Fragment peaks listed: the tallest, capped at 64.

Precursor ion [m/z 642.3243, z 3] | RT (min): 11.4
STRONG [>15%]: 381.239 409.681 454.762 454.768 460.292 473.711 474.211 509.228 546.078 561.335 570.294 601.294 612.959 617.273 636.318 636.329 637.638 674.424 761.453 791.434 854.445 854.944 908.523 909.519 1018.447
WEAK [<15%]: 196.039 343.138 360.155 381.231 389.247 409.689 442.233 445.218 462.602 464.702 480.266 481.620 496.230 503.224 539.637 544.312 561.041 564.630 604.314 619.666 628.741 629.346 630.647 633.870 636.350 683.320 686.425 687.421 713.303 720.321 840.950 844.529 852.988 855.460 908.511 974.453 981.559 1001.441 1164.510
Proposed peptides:
- SEETKQNEAFSLTAKGKG (prob. 90%)
PTMs: none
Calculated monoisotopic mass: 1923.9538 Da
Precursor error: -1.4 ppm
Share of listed intensity explained: 39%
Bond coverage: 8 of 17
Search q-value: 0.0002
Explained peaks: [(389.247, "y4"), (460.292, "y5 +A"), (561.335, "y6 +T"), (674.424, "y7 +L"), (761.453, "y8 +S"), (381.231, "y8^2+"), (908.523, "y9 +F"), (454.762, "y9^2+"), (854.944, "y16^2+"), (473.711, "b8^2+"), (509.228, "b9^2+ +A"), (1164.510, "b10 +F"), (544.312, "y6-NH3"), (464.702, "b8-H2O^2+"), (617.273, "b11-H2O^2+"), (636.318, "precursor-H2O^3+")]

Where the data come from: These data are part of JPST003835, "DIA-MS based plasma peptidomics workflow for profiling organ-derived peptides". Organism(s): Mus musculus. Experimental condition: material: kidney; extract: endogenous peptide extract. Prep note: protease digestion skipped. Instrument for these spectra: timsTOF HT.